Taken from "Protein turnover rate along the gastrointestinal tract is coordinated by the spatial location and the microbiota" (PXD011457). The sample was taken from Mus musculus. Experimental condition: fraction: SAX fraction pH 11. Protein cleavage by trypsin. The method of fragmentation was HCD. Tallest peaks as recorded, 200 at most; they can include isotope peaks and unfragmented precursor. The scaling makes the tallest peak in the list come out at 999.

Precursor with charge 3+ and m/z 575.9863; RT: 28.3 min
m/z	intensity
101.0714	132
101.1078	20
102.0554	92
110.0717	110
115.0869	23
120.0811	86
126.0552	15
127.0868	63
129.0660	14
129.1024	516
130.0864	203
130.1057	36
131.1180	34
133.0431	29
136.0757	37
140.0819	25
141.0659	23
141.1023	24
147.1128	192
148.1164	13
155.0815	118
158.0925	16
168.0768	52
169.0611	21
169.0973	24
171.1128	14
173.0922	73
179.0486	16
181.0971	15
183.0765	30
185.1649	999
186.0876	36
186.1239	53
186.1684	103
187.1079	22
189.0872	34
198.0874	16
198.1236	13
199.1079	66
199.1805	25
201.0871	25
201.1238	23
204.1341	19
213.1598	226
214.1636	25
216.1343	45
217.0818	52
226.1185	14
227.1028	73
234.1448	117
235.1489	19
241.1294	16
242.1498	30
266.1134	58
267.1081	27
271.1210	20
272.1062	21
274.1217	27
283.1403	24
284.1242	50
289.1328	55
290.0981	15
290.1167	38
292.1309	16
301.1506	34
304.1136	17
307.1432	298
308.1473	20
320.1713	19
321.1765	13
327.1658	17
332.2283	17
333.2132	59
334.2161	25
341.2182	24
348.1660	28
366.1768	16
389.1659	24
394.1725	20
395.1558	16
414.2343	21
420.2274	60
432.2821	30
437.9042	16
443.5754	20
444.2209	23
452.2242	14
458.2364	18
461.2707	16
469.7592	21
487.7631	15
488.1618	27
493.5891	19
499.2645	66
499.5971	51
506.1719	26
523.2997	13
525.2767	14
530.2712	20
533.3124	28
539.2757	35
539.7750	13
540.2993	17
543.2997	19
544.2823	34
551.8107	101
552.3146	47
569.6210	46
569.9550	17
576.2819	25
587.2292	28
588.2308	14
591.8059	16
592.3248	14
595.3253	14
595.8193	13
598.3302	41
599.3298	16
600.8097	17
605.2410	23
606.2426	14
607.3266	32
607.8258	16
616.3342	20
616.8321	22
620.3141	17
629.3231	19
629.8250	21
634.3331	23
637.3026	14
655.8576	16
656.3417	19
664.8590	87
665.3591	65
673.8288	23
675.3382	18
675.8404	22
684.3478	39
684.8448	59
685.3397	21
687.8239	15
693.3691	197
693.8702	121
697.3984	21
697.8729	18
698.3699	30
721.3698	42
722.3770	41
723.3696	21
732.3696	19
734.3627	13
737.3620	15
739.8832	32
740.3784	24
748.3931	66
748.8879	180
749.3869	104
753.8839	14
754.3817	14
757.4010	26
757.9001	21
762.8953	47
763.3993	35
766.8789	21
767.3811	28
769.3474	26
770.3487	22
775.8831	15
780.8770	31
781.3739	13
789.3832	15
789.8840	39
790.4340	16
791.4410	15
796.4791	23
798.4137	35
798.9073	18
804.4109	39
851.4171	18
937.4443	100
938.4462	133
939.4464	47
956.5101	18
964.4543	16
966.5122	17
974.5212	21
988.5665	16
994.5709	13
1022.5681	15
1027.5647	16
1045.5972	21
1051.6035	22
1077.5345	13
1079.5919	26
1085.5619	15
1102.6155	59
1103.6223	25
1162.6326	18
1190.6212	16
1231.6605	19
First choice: VIQGPEGGGNRKLIC[+57.0215]K
Conf.: 0.99
Modified residues: carbamidomethylation on C15
Formula: C73H128N24O22S
Calculated monoisotopic mass: 1724.9356 Da
Precursor error: +0.9 ppm
Intensity explained: 56%
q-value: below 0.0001
Precursor neutral mass: 1724.937 Da
Peak annotations:
| m/z | ion |
|---|---|
| 147.11 | y1 |
| 307.14 | y2 |
| 420.23 | y3 |
| 533.31 | y4 |
| 988.57 | y8 |
| 1045.60 | y9 |
| 523.30 | y9²⁺ |
| 1102.62 | y10 |
| 551.81 | y10²⁺ |
| 1231.66 | y11 |
| 616.33 | y11²⁺ |
| 664.86 | y12²⁺ |
| 693.37 | y13²⁺ |
| 757.40 | y14²⁺ |
| 213.16 | b2 |
| 341.22 | b3 |
| 129.10 | y1-H2O |
| 130.09 | y1-NH3 |
| 289.13 | y2-H2O |
| 290.12 | y2-NH3 |
| 543.30 | y10-NH3²⁺ |
| 607.33 | y11-H2O²⁺ |
| 655.86 | y12-H2O²⁺ |
| 656.34 | y12-NH3²⁺ |
| 748.39 | y14-H2O²⁺ |
| 748.89 | y14-NH3²⁺ |
| 185.16 | a2 |
| 127.09 | GP-CO internal |
| 155.08 | GP internal |
| 158.09 | QG-CO internal |
| 186.09 | QG internal |
| 199.11 | PE-CO internal |
| 227.10 | PE internal |
| 242.15 | IQ internal |
| 266.11 | GPE-H2O internal |
| 274.12 | IC[+57.0215] internal |
| 283.14 | QGP internal |
| 284.12 | GPE internal |
| 101.07 | immonium Q |
| 101.11 | immonium K |
| 102.06 | immonium E |
| 133.04 | immonium C(cam) |
| 130.11 | y1-H2O+i |
| 148.12 | y1+i |
| 186.17 | a2+i |
| 214.16 | b2+i |
| 308.15 | y2+i |
| 552.31 | y10²⁺+i |
| 607.83 | y11-H2O²⁺+i |
| 616.83 | y11²⁺+i |
| 665.36 | y12²⁺+i |
| 693.87 | y13²⁺+i |
| 749.39 | y14-NH3²⁺+i |
| 757.90 | y14²⁺+i |
| 1103.62 | y10+i |